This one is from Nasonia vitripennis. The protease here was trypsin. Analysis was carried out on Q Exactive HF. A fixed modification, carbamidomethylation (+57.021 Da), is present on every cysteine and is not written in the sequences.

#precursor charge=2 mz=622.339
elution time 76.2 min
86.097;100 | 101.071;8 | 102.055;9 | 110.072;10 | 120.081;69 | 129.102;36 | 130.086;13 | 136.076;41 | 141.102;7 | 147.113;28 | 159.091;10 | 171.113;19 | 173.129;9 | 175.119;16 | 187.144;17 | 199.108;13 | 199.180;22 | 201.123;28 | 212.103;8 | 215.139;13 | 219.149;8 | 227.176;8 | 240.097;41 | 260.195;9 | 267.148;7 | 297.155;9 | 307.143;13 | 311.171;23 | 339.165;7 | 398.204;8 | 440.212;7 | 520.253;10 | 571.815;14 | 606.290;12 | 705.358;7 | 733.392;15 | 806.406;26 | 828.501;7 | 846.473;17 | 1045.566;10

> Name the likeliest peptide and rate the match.
TPAQIMNDLLK 0.99

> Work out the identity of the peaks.
m/z 86.097: immonium L/I
m/z 101.071: immonium Q
m/z 129.102: y1-H2O
m/z 130.086: y1-NH3
m/z 147.113: y1
m/z 171.113: a2
m/z 199.108: b2
m/z 260.195: y2
m/z 297.155: int PAQ
m/z 398.204: b4
m/z 571.815: y10^2
m/z 733.392: y6
m/z 846.473: y7
m/z 1045.566: y9